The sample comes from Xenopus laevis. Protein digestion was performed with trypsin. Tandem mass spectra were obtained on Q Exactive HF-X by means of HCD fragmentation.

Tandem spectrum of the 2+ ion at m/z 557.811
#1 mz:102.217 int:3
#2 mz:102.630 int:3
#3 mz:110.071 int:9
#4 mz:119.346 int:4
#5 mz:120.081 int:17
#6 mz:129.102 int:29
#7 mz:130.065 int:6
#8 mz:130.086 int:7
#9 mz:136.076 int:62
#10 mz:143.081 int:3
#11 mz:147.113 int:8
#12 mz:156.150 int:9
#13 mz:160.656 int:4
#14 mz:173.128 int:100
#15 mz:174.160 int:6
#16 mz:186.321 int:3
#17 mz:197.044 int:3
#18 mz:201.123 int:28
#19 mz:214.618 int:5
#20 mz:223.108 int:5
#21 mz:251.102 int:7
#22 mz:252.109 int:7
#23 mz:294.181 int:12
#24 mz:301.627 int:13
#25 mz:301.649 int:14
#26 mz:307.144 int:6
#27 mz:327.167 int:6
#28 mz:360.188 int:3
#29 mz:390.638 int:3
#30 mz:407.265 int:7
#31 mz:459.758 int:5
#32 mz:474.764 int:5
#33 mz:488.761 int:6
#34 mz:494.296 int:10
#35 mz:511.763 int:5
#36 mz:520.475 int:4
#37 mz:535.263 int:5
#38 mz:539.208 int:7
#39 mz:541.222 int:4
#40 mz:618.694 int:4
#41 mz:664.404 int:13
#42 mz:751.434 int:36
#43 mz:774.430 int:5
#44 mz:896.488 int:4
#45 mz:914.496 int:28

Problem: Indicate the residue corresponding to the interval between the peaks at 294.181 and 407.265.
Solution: The difference is 113.084, which corresponds to leucine or isoleucine (L/I), residue mass 113.084.

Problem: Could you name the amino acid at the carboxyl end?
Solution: K, lysine.

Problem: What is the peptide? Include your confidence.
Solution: SLYSGISLFK [very strong, 99%]

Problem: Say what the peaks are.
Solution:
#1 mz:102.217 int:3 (unknown)
#2 mz:102.630 int:3 (unknown)
#3 mz:110.071 int:9 (unknown)
#4 mz:119.346 int:4 (unknown)
#5 mz:120.081 int:17 (imm. F)
#6 mz:129.102 int:29 (y_1-18)
#7 mz:130.065 int:6 (unknown)
#8 mz:130.086 int:7 (y_1-17)
#9 mz:136.076 int:62 (imm. Y)
#10 mz:143.081 int:3 (unknown)
#11 mz:147.113 int:8 (y_1)
#12 mz:156.150 int:9 (unknown)
#13 mz:160.656 int:4 (unknown)
#14 mz:173.128 int:100 (a_2)
#15 mz:174.160 int:6 (unknown)
#16 mz:186.321 int:3 (unknown)
#17 mz:197.044 int:3 (unknown)
#18 mz:201.123 int:28 (b_2)
#19 mz:214.618 int:5 (unknown)
#20 mz:223.108 int:5 (int. YS-28)
#21 mz:251.102 int:7 (int. YS)
#22 mz:252.109 int:7 (unknown)
#23 mz:294.181 int:12 (y_2)
#24 mz:301.627 int:13 (unknown)
#25 mz:301.649 int:14 (unknown)
#26 mz:307.144 int:6 (unknown)
#27 mz:327.167 int:6 (unknown)
#28 mz:360.188 int:3 (unknown)
#29 mz:390.638 int:3 (unknown)
#30 mz:407.265 int:7 (y_3)
#31 mz:459.758 int:5 (unknown)
#32 mz:474.764 int:5 (unknown)
#33 mz:488.761 int:6 (unknown)
#34 mz:494.296 int:10 (y_4)
#35 mz:511.763 int:5 (unknown)
#36 mz:520.475 int:4 (unknown)
#37 mz:535.263 int:5 (unknown)
#38 mz:539.208 int:7 (unknown)
#39 mz:541.222 int:4 (unknown)
#40 mz:618.694 int:4 (unknown)
#41 mz:664.404 int:13 (y_6)
#42 mz:751.434 int:36 (y_7)
#43 mz:774.430 int:5 (unknown)
#44 mz:896.488 int:4 (y_8-18)
#45 mz:914.496 int:28 (y_8)

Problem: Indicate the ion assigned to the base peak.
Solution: mz=173.128; ion=a_2; description=the first 2 residues (SL), charge 1+, minus CO

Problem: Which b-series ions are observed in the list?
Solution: b2.

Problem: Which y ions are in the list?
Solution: y1, y2, y3, y4, y6, y7 and y8.